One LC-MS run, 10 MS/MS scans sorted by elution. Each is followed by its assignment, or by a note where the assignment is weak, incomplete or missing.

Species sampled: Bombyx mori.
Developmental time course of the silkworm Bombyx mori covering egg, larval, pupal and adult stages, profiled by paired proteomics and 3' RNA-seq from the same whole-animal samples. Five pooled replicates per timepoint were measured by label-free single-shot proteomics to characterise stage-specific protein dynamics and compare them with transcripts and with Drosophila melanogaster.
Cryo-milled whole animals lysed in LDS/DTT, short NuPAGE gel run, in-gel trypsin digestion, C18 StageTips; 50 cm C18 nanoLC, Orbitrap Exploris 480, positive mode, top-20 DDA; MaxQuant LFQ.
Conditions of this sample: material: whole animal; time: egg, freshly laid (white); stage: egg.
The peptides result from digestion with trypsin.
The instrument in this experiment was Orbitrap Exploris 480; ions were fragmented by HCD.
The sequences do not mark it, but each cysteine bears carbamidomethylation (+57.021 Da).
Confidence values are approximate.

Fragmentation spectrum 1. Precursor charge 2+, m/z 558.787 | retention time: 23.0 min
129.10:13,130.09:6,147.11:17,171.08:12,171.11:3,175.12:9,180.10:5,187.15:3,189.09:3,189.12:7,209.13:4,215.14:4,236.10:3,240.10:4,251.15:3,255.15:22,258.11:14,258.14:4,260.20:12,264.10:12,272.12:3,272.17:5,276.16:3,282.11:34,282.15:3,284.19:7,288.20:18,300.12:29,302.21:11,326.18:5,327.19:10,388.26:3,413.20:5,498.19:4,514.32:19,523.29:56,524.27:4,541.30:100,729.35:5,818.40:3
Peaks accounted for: no ion series assigned
Best hit: no peptide assigned

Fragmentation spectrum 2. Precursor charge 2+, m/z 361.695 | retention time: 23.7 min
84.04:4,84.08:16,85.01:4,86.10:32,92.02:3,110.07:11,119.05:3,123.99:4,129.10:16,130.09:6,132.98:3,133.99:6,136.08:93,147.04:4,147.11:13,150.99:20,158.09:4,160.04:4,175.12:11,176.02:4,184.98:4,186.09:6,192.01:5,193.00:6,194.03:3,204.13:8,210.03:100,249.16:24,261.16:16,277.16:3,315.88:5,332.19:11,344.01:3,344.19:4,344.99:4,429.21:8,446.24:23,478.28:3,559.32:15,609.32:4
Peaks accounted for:
147.11,y1
204.13,y2
261.16,y3
332.19,y4
446.24,y5
559.32,y6
277.16,b2
129.10,y1-H2O
130.09,y1-NH3
429.21,y5-NH3
249.16,a2
158.09,internal NA-CO
186.09,internal NA
84.08,Imm-K-NH3
86.10,Imm-L/I
136.08,Imm-Y
Best hit: YLNAGGK (confident)
Modifications: none | Molecular formula: C32H51N9O10 | Matched intensity: 57% | Protein: Fascin (A0A8R2M300) | Position in protein: 212-218 | Taxon: Bombyx mori | Order not shown by the fragments: none

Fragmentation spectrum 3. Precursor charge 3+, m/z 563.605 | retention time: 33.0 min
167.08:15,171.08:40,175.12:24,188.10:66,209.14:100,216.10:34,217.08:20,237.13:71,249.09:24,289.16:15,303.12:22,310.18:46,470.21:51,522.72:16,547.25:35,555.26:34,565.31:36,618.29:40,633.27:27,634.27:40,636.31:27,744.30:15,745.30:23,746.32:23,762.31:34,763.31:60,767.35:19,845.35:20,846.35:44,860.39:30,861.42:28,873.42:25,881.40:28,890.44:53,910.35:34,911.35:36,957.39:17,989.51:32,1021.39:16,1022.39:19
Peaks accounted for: no ion series assigned
Best hit: none found

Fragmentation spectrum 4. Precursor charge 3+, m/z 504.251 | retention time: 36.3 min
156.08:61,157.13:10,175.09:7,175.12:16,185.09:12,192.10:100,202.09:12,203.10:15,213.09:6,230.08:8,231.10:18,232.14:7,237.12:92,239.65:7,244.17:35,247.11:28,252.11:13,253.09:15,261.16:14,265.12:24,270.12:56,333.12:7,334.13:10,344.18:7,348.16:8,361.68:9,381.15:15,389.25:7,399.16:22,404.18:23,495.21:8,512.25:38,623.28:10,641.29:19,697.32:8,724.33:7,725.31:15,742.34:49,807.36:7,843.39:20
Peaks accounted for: no ion series assigned
Best hit: no reliable match

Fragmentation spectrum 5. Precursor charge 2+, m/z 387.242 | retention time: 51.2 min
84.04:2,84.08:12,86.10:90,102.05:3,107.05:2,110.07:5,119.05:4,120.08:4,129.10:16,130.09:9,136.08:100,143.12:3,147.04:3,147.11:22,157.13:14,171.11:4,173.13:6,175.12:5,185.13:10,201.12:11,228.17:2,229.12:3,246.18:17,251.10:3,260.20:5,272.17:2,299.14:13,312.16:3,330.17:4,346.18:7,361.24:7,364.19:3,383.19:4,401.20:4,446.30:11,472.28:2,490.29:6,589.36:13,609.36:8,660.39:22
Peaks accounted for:
147.11,y1
260.20,y2
361.24,y3
490.29,y4
589.36,y5
660.39,y6
185.13,b2
129.10,y1-H2O
130.09,y1-NH3
472.28,y4-H2O
609.36,b6-H2O
157.13,a2
143.12,internal AV-CO
171.11,internal AV
201.12,internal VE-CO
229.12,internal VE
312.16,internal VET-H2O
330.17,internal VET
401.20,internal AVET
84.04,Imm-E-H2O
84.08,Imm-K-NH3
86.10,Imm-L/I
102.05,Imm-E
Best hit: IAVETLK (confident)
Modifications: none | Molecular formula: C35H64N8O11 | Matched intensity: 59% | Protein: carbonyl reductase (NADPH) (101745818, A0A8R2AIK7) | Position in protein: 43-49 | Taxon: Bombyx mori | Order not shown by the fragments: none

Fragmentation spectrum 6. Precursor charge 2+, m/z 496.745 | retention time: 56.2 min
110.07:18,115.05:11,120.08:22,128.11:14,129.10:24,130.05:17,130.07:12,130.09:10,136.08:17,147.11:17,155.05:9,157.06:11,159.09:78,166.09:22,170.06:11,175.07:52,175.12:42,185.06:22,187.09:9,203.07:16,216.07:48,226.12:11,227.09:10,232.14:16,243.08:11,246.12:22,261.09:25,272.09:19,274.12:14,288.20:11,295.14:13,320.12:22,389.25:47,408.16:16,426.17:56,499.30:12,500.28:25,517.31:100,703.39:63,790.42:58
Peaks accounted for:
175.12,y1
288.20,y2
389.25,y3
517.31,y4
703.39,y5
790.42,y6
203.07,b2
499.30,y4-H2O
500.28,y4-NH3
185.06,b2-H2O
272.09,b3-H2O
175.07,a2
246.12,internal SW-CO
274.12,internal SW
159.09,Imm-W
Best hit: DSSWQTLR (confident)
Modifications: none | Molecular formula: C42H65N13O15 | Matched intensity: 56% | Protein: ATP-dependent RNA helicase (A0A8R2QYR7) | Position in protein: 449-456 | Taxon: Bombyx mori | Order not shown by the fragments: D1-S2

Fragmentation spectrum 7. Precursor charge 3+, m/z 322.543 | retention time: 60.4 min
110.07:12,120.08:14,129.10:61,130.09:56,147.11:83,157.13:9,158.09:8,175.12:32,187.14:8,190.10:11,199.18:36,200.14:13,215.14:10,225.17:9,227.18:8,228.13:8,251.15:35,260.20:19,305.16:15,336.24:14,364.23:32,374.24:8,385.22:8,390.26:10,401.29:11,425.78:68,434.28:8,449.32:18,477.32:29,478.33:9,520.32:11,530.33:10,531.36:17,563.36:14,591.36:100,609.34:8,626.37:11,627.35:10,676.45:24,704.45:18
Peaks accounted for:
147.11,y1
385.22,y3
626.37,y5
227.18,b2
129.10,y1-H2O
130.09,y1-NH3
609.34,y5-NH3
199.18,a2
110.07,Imm-H
Best hit: ILLQLHTK (possible)

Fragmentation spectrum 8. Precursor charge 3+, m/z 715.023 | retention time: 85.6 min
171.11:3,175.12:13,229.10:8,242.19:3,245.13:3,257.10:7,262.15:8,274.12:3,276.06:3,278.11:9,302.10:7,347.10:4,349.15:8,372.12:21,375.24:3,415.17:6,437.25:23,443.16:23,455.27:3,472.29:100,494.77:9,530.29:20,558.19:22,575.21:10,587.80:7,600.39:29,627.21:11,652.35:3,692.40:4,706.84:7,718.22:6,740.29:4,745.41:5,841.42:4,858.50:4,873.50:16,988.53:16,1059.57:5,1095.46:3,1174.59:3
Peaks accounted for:
692.40,y6
841.42,y14 2+
278.11,b2
349.15,b3
Best hit: YNALPFDKYDSHPLSFTK (possible)

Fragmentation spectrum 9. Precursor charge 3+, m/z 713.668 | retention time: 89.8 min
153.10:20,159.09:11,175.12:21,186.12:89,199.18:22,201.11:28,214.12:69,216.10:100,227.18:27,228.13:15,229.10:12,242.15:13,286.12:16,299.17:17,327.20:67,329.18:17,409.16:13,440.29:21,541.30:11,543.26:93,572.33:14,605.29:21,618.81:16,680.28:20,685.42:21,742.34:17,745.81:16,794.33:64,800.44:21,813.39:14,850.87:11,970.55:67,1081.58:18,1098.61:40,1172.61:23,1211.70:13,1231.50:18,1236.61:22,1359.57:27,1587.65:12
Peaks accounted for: no ion series assigned
Best hit: unassigned
A peptide near this m/z would explain some peaks: NVLLLPMGAGDDMAHSQNEK [z=3] - b2 214.12, b3 327.20, b4 440.29, y5 605.29, y6 742.34, y7 813.39, y11 1231.50, y13 1359.57, y15 1587.65

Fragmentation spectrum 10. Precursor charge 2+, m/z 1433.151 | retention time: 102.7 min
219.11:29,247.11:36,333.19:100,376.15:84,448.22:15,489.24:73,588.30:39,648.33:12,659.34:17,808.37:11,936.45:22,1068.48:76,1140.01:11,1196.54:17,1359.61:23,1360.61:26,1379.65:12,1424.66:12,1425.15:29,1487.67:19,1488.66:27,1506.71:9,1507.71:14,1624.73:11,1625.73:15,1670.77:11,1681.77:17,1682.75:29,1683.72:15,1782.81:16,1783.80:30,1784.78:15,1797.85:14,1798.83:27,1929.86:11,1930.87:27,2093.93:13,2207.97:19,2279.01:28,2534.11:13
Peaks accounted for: no ion series assigned
Best hit: no confident match